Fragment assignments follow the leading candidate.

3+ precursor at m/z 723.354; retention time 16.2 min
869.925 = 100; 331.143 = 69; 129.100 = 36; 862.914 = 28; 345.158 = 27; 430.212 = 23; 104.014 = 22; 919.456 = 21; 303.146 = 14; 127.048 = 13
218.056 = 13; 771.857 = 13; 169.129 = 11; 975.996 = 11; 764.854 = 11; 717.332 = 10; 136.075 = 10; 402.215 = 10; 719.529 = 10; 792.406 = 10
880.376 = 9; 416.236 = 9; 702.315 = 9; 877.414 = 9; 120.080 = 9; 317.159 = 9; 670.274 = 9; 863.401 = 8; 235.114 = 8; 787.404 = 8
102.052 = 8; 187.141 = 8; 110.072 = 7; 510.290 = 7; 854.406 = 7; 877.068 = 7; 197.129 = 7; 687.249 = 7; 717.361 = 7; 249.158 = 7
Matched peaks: y13 2+ = 771.86 | y15 2+ +PV = 869.93 | y16 2+ +V = 919.46 | y17 2+ +L = 976.00 | b2 +C(cam)G = 218.06 | b3 +L = 331.14 | b4 +V = 430.21 | a3 = 303.15 | a4 = 402.22 | internal-VP = 197.13 | internal-PVLAE = 510.29 | imm. Y = 136.08
Call: C(cam)GLVPVLAENYKTE(me)GESC(cam)K
Probability: 0.10
Other possibilities: C(cam)GLVPVLAENYKTEGE(me)SC(cam)K 0.10; C(cam)GLVPVLAE(me)NYKTEGESC(cam)K 0.10; C(cam)GLVPVLAENYK(me)TEGESC(cam)K 0.05
The fragments leave the site open.

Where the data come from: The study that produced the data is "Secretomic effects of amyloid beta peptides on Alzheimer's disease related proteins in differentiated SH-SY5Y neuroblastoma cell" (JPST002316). Sample: Homo sapiens. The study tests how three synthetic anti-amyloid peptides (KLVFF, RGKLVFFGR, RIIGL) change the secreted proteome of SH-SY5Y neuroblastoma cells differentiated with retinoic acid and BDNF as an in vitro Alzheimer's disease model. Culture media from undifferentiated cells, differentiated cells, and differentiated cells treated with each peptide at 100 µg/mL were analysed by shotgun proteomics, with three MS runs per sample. Sample details: strain: SH-SY5Y; material: culture medium (secretome); differentiation: retinoic acid and BDNF; dose: 100 µg/mL; medium: DMEM with 10% FBS; method: nanoLC ZenoTOF 7600 DDA. The proteins were cleaved with trypsin. Fragmentation used: HCD.